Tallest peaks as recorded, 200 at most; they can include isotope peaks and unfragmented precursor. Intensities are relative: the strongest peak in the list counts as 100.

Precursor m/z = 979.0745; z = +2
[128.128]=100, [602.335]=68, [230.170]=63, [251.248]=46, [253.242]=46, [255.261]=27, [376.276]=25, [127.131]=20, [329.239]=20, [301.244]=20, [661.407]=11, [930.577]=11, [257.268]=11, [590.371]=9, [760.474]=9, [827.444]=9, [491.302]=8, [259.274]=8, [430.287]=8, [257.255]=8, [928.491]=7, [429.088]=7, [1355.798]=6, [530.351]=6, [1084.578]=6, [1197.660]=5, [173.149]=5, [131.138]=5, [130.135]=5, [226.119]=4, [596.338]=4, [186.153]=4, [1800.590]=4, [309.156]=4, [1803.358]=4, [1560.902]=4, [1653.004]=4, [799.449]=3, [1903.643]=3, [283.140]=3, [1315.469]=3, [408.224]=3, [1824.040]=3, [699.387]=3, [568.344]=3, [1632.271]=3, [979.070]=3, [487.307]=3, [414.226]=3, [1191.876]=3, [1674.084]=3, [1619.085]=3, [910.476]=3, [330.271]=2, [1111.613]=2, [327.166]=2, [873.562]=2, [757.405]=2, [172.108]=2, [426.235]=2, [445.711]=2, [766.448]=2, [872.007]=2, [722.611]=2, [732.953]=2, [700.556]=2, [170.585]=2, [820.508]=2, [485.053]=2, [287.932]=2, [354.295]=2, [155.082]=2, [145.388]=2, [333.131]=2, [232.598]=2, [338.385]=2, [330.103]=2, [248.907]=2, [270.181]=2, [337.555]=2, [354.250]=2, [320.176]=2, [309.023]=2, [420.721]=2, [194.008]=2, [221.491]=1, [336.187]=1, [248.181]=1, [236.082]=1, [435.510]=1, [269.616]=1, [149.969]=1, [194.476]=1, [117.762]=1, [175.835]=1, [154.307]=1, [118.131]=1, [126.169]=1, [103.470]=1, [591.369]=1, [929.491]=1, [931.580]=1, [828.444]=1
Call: (tmt)-VTGDPGATVGLVAVDK(tmt)
Confidence in the match: 0.99
Close rivals: nothing close
Molecular formula: C81[13C]8H151N19[15N]2O27
Calculated monoisotopic mass: 1956.1297 Da
Share of listed intensity explained: 60%
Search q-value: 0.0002
Species: Cyprinodon variegatus
Order not shown by the fragments: G6-A7
Fragment annotation:
  376.28 y1
  491.30 y2
  590.37 y3
  661.41 y4
  760.47 y5
  873.56 y6
  930.58 y7
  1355.80 y12
  329.24 b1
  430.29 b2
  487.31 b3
  602.34 b4
  699.39 b5
  827.44 b7
  928.49 b8
  1084.58 b10
  1197.66 b11
  910.48 b8-H2O
  301.24 a1
  799.45 a7
  979.07 precursor^2
  226.12 internal PGA
  270.18 internal VGL
  327.17 internal PGAT
  426.24 internal PGATV
  230.17 intact tag
  127.13 reporter
  128.13 reporter
  130.14 reporter
  131.14 reporter
  591.37 y3+i
  828.44 b7+i
  929.49 b8+i
  931.58 y7+i

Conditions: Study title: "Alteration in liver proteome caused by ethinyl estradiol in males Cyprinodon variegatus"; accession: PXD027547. Derived from Cyprinodon variegatus. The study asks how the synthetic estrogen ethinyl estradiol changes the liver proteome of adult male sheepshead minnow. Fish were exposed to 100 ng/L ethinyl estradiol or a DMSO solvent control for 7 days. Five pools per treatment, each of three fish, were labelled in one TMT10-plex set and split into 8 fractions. Experimental condition: run type: fraction series; material: liver; sex: male; TMT mix: 5 ethinyl estradiol 100 ng/L pools and 5 solvent control (DMSO) pools; time: 7 days exposure. Proteins were cut into peptides with trypsin. The instrument in this experiment was LTQ Orbitrap Elite.